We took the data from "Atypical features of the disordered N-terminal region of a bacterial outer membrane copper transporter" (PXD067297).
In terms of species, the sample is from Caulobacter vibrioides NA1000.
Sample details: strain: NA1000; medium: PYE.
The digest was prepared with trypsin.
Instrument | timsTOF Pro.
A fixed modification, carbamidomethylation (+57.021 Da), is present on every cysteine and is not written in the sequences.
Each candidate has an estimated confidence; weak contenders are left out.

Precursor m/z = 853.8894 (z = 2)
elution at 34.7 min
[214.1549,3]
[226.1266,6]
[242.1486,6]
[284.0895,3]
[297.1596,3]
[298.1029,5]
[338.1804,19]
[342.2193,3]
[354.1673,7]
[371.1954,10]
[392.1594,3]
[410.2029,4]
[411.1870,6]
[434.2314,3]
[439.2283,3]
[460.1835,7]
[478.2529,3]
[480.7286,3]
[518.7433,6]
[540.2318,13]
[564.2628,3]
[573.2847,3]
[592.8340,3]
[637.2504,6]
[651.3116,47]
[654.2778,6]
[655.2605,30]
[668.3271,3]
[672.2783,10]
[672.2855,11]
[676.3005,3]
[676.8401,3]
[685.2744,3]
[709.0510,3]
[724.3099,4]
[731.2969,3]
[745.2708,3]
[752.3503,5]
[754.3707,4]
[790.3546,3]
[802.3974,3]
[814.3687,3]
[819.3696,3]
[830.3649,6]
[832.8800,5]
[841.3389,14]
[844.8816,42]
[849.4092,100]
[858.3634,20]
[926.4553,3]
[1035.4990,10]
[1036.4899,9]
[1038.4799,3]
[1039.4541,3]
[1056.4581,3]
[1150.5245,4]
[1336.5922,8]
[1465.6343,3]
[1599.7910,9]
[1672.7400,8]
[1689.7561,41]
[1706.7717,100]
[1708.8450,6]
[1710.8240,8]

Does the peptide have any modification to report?
Modifications to report: none.

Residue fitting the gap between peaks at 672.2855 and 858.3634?
Subtraction gives 186.0779, which matches the residue mass of tryptophan (W) (186.0793).

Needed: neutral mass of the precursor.
With 1.00728 as the proton mass, (m/z − 1.00728) × 2 = 1705.764 Da.

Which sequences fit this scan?
QLEGEDWPTPTDYR (confidence 99%)

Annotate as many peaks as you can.
y2: 338.1804
y5: 651.3116
y6: 752.3503
y7: 849.4092
y8: 1035.4990
y9: 1150.5245
y11: 1336.5922
y12: 1465.6343
b2: 242.1486
b3: 371.1954
b6: 672.2855
b7: 858.3634
b9: 1056.4581
y12-H2O++: 724.3099
b3-NH3: 354.1673
b4-H2O: 410.2029
b4-NH3: 411.1870
b5-NH3: 540.2318
b6-H2O: 654.2778
b6-NH3: 655.2605
b7-NH3: 841.3389
b9-NH3: 1039.4541
a2: 214.1549
a7: 830.3649
prec-H2O++: 844.8816
prec: 1706.7717

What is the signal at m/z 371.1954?
The peak at m/z 371.1954 is b3: the first 3 residues (QLE), charge 1+.